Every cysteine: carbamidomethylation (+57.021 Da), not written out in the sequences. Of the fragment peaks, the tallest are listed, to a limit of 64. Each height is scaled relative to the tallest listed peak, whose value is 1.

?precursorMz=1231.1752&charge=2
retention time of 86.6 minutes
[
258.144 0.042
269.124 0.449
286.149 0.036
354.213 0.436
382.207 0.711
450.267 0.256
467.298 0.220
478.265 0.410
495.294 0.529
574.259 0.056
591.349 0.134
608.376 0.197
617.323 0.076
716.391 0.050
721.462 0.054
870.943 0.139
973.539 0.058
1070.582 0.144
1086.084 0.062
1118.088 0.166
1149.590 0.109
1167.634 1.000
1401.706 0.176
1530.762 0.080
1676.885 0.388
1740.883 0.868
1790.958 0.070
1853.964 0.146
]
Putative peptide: LIPGNILPLESM(+15.99)PPGTVVNQVEK, probability 99%
Modified residues: oxidation on M12
Calculated mass: 2460.3298 Da
Precursor mass error: +2.5 ppm
Cleavages seen: 11 of 22
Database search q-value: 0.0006
Cleavage: one end was not made by the enzyme
Stretches of unproven order: P3-N5, P8-L9, S11-M12, G15-V17, N19-K23
Ions assigned:
[
258.144 0.042 y2-H2O
269.124 0.449 PGN internal
286.149 0.036 n/a
354.213 0.436 n/a
382.207 0.711 IPGN internal
450.267 0.256 n/a
467.298 0.220 a5
478.265 0.410 b5-NH3
495.294 0.529 b5
574.259 0.056 n/a
591.349 0.134 b6-NH3
608.376 0.197 b6
617.323 0.076 y5
716.391 0.050 y6
721.462 0.054 b7
870.943 0.139 y16++
973.539 0.058 y9
1070.582 0.144 y10
1086.084 0.062 y21-CH4SO++
1118.088 0.166 y21++
1149.590 0.109 n/a
1167.634 1.000 y11
1401.706 0.176 y13
1530.762 0.080 y14
1676.885 0.388 y16-CH4SO
1740.883 0.868 y16
1790.958 0.070 n/a
1853.964 0.146 y17
]

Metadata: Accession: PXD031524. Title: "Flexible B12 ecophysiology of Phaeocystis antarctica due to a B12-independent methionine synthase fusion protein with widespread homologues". The sample is from Phaeocystis antarctica. The digestion used trypsin. Note that the instrument was Q Exactive.